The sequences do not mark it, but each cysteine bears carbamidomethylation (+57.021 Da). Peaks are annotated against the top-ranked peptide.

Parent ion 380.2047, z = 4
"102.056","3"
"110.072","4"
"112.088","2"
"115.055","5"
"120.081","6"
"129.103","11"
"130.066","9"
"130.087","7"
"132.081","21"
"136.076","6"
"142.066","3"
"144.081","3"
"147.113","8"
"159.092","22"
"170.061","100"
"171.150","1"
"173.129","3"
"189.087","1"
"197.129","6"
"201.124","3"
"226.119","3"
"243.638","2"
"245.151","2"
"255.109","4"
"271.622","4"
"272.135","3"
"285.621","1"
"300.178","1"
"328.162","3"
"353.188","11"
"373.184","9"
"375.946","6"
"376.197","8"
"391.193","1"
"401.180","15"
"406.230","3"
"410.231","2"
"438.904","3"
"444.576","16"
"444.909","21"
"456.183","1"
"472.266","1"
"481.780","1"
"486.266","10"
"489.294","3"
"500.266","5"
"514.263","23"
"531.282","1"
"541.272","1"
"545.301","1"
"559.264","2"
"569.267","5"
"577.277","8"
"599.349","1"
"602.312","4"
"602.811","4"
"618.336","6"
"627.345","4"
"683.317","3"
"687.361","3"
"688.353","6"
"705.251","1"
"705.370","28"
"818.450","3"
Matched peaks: 102.056 immonium E | 112.088 immonium R-NH3 | 129.103 y1-H2O | 130.087 y1-NH3 | 147.113 y1 | 159.092 immonium W | 245.151 y3 2+ | 285.621 b4-NH3 2+ | 353.188 y5 2+ | 373.184 internal SER | 375.946 precursor-NH3 4+ | 376.197 precursor-NH3 4+ isotope | 401.180 internal DRE | 406.230 y9 3+ | 444.576 y10 3+ | 444.909 y10 3+ isotope | 472.266 y3-NH3 | 486.266 internal ISER | 489.294 y3 | 514.263 internal DREL | 559.264 internal SERW | 618.336 y4 | 683.317 b5-NH3 | 687.361 y5-H2O | 705.370 y5 | 818.450 y6
Best hit: WDRELISERWK
Match probability: 0.99
Elemental formula: C69H104N20O19
Share of listed intensity explained: 49%
Cleavages seen: 7 of 10
From protein: Hemopexin (HPX, P02790)
Position in protein: 81-91
Organism: Homo sapiens
Measured neutral mass: 1516.790 Da

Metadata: Source species: Homo sapiens. Recorded for this sample: method: Q Exactive, LC-MS/MS. Protein cleavage by trypsin. Note that fragmentation was by HCD.